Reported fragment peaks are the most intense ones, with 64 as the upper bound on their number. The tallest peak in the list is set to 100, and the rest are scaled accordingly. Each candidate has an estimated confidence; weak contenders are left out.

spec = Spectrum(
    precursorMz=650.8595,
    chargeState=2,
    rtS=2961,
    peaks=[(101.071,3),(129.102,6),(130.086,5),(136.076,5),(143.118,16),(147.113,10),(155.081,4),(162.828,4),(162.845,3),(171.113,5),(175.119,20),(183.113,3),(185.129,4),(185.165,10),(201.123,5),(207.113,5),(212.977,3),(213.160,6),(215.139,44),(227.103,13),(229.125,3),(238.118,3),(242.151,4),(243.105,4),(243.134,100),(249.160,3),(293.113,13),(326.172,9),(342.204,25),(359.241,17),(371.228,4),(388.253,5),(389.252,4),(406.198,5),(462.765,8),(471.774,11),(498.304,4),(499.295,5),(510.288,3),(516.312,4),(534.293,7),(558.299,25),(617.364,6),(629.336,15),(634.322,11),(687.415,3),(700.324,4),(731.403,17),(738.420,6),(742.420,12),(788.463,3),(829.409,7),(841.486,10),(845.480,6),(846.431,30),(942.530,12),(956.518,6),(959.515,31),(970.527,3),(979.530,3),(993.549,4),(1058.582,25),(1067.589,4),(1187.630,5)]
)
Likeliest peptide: IEVLDNTQQLK
Probability: 99%
Mods: none | Chemical formula: C56H97N15O20 | Precursor error: +0.8 ppm | Cleavages seen: 9 of 10 | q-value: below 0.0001 | Precursor neutral mass: 1299.704 Da
What each peak is:
m/z 101.07: imm. Q
m/z 129.10: y1-18
m/z 130.09: y1-17
m/z 147.11: y1
m/z 185.17: int VL-28
m/z 213.16: int VL
m/z 215.14: a2
m/z 242.15: int QL
m/z 243.13: b2
m/z 342.20: b3
m/z 371.23: y3-17
m/z 388.25: y3
m/z 498.30: y4-18
m/z 516.31: y4
m/z 617.36: y5
m/z 731.40: y6
m/z 829.41: y7-17
m/z 846.43: y7
m/z 959.52: y8
m/z 1058.58: y9
m/z 1187.63: y10

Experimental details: Sample source (organism): Bos taurus. The sample: strain: German Holstein; material: kidney cortex and medulla; medium: total mixed ration, 15% crude protein. The proteins had been digested by trypsin. Acquisition instrument: Q Exactive HF.